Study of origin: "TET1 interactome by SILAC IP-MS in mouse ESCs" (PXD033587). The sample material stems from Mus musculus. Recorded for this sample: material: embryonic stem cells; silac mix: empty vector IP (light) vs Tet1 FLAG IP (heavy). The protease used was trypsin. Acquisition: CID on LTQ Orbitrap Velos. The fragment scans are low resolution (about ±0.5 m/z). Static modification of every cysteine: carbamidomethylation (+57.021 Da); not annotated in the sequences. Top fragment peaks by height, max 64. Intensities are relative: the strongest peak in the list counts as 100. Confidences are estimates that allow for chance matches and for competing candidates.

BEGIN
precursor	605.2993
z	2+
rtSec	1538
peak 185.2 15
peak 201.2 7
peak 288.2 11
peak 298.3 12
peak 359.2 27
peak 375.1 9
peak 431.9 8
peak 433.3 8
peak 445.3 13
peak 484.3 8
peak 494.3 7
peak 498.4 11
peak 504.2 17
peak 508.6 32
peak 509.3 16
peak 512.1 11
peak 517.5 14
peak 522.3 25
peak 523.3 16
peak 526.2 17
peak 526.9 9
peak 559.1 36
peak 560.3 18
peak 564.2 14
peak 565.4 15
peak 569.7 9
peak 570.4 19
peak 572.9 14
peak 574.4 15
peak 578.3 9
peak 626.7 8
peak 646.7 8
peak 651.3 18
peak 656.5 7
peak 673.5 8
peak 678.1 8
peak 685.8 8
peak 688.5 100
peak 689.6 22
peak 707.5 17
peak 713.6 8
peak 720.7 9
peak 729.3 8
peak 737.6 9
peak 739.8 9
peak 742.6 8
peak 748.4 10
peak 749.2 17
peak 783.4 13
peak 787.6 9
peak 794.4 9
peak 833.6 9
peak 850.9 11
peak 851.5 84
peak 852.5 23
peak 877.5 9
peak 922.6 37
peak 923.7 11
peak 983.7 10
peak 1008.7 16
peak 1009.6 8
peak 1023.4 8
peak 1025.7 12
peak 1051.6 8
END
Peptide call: SAEAYENFLR[Label:13C(6)15N(4)]
Reliability: secure
Other candidates: none in contention
Modifications: a heavy SILAC label on R10
Chemical formula: C47[13C]6H78N10[15N]4O18
Backbone bonds with an ion: 8 of 9
Labelled peaks: 185.2 is y1, 288.2 is b3, 298.3 is y2, 359.2 is b4, 445.3 is y3, 494.3 is a5, 504.2 is b5-H2O, 522.3 is b5, 651.3 is b6, 688.5 is y5, 689.6 is y5+i, 748.4 is b7-NH3, 851.5 is y6, 852.5 is y6+i, 922.6 is y7, 923.7 is y7+i, 1051.6 is y8